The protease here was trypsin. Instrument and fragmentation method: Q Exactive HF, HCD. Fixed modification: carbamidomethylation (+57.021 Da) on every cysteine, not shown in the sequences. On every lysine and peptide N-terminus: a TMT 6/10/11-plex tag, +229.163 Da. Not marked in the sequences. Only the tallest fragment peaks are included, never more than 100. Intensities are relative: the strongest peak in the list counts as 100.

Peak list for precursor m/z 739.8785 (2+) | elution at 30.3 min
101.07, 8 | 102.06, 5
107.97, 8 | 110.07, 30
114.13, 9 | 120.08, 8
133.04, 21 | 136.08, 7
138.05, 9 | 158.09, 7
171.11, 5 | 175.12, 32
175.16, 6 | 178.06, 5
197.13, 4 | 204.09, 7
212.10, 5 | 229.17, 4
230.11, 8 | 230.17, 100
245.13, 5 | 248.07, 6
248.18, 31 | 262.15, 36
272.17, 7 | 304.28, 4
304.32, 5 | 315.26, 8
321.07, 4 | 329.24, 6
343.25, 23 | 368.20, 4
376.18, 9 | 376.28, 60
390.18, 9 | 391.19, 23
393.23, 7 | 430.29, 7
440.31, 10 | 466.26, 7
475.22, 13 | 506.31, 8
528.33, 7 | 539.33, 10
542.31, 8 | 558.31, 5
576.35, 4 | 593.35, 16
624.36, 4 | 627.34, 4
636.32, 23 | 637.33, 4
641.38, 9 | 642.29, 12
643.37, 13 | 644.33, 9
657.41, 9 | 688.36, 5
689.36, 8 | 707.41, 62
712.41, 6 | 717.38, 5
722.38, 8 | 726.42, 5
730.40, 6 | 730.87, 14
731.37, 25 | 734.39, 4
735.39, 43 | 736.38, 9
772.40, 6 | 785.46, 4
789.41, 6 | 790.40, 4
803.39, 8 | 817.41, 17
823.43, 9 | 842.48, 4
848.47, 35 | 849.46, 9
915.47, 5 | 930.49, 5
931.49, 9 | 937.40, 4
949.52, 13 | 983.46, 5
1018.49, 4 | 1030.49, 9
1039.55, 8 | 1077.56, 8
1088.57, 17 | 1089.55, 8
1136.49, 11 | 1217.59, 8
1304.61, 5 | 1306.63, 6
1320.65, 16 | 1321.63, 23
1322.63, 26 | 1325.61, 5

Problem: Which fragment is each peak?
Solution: 175.12 [y1 +R], 262.15 [y2 +S], 391.19 [y3 +E], 1136.49 [y10], 343.25 [b1 +L], 430.29 [b2 +S], 657.41 [b4 +LN], 785.46 [b5 +Q], 842.48 [b6 +G], 1088.57 [b8 +MD], 1217.59 [b9 +E], 1304.61 [b10 +S], 158.09 [y1-NH3], 245.13 [y2-NH3], 315.26 [a1], 730.87 [p-H2O++], 731.37 [p-NH3++], 101.07 [imm(Q)], 102.06 [imm(E)], 230.17 [tag ion]

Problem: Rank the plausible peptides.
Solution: LSLNQGMDESR
Est. probability: 0.99

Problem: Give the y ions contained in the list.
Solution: y1, y2, y3 and y10.

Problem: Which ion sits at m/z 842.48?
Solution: Ion: b6. m/z: 842.48. Corresponds to the first 6 residues (LSLNQG), charge 1+.

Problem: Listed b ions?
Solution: b1, b2, b4, b5, b6, b8, b9 and b10.